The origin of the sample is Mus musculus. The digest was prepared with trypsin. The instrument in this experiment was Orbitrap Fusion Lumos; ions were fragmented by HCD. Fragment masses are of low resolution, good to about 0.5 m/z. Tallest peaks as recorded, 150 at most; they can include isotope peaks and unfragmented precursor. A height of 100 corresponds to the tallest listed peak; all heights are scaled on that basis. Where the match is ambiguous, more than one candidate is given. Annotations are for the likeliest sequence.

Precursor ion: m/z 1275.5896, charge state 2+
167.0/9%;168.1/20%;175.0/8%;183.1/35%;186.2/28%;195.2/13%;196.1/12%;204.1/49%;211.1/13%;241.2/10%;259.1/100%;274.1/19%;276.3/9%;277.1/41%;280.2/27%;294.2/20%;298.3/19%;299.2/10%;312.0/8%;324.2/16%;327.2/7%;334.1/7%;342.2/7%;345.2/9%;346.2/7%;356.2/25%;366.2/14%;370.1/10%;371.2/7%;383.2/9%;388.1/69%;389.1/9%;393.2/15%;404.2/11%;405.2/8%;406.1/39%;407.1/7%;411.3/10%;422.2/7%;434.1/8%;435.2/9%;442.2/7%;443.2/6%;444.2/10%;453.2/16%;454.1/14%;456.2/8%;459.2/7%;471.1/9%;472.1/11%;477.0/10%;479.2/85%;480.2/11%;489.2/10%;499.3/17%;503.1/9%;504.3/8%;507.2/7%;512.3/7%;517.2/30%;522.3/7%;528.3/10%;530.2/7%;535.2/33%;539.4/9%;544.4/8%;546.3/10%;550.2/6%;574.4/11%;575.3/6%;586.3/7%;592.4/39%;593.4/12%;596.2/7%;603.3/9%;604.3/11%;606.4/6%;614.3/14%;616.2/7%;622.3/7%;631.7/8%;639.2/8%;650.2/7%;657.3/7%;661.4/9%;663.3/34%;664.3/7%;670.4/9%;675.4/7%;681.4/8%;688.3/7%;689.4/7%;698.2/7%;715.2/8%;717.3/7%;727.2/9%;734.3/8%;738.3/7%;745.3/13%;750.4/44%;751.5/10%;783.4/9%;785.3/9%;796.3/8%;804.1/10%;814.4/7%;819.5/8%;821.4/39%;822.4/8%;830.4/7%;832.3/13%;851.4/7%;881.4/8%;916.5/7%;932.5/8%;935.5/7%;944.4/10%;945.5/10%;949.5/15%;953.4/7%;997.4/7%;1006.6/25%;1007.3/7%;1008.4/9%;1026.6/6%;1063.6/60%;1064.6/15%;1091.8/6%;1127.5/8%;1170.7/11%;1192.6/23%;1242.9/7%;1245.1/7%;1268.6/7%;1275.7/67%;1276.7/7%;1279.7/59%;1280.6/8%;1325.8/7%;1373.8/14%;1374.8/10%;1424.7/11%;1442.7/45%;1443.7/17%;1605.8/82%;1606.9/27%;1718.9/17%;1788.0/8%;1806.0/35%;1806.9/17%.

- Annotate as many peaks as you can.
  y_2 +FK = 294.2 | y_3 +Q = 422.2 | y_4 +G = 479.2 | y_5 +I = 592.4 | y_6 +A = 663.3 | y_7 +S = 750.4 | y_8 +A = 821.4 | y_9 +Q = 949.5 | y_10 +G = 1006.6 | y_11 +G = 1063.6 | y_12 +E = 1192.6 | y_13 +S = 1279.7 | y_14 +Y = 1442.7 | y_15 +Y = 1605.8 | y_16 +I = 1718.9 | y_17 +S = 1806.0 | b_2 +EM[+15.9949] = 277.1 | b_3 +E = 406.1 | b_4 +E = 535.2 | b_6 +PI = 745.3 | b_7 +S = 832.3 | b_8 +I = 945.5 | y_2-H2O = 276.3 | y_3-H2O = 404.2 | y_9-NH3 = 932.5 | y_14-H2O = 1424.7 | b_2-H2O = 259.1 | b_3-H2O = 388.1 | b_4-H2O = 517.2 | b_5-H2O = 614.3 | b_6-H2O = 727.2 | b_7-H2O = 814.4 | a_4 = 507.2 | a_5 = 604.3 | a_6 = 717.3 | b_3-H2O iso1 = 389.1 | b_3 iso1 = 407.1 | y_4 iso1 = 480.2 | y_5 iso1 = 593.4 | y_6 iso1 = 664.3 | y_7 iso1 = 751.5 | y_8 iso1 = 822.4 | y_11 iso1 = 1064.6 | y_13 iso1 = 1280.6 | y_14 iso1 = 1443.7 | y_15 iso1 = 1606.9 | y_17 iso1 = 1806.9

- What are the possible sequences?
  EM[+15.9949]EEPISIYYSEGGQASAIGQFK (almost certain)

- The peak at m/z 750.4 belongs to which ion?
  That's y_7 at m/z 750.4, in other words the last 7 residues (SAIGQFK), charge 1+.

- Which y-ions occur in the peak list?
  y2, y3, y4, y5, y6, y7, y8, y9, y10, y11, y12, y13, y14, y15, y16 and y17.

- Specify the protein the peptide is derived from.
  V-set and immunoglobulin domain-containing protein 1 (Vsig1, Q9D2J4), residues 67 to 89.